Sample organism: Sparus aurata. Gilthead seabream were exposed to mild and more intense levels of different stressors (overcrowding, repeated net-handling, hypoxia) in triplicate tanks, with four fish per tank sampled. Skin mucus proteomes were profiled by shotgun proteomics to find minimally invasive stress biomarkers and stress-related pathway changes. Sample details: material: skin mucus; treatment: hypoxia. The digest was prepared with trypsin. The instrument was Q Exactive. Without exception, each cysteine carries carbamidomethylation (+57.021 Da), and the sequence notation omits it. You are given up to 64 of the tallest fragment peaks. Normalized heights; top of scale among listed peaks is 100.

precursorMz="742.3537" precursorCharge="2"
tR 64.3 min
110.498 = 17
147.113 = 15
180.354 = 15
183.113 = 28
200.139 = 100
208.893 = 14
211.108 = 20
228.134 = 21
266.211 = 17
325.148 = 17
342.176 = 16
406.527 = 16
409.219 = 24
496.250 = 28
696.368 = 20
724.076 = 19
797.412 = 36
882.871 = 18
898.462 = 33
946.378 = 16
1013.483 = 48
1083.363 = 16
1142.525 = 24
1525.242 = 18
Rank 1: NLNEDTTSLSFSR
Probability: 99%
Modified residues: none
Calculated mass: 1482.6951 Da
Precursor mass error: -1.5 ppm
Matched intensity: 65%
Cleavages seen: 8 of 12
Source protein: Thimet oligopeptidase (THOP1, A0A671VJU2)
Position in protein: 212-224
Taxon: Sparus aurata
Precursor neutral mass: 1482.693 Da
Order not shown by the fragments: N1-L2, S8-L9, F11-R13
Interpreted peaks: 200.139 a2, 211.108 b2-NH3, 228.134 b2, 325.148 b3-NH3, 342.176 b3, 409.219 y3, 496.250 y4, 696.368 y6, 797.412 y7, 898.462 y8, 1013.483 y9, 1142.525 y10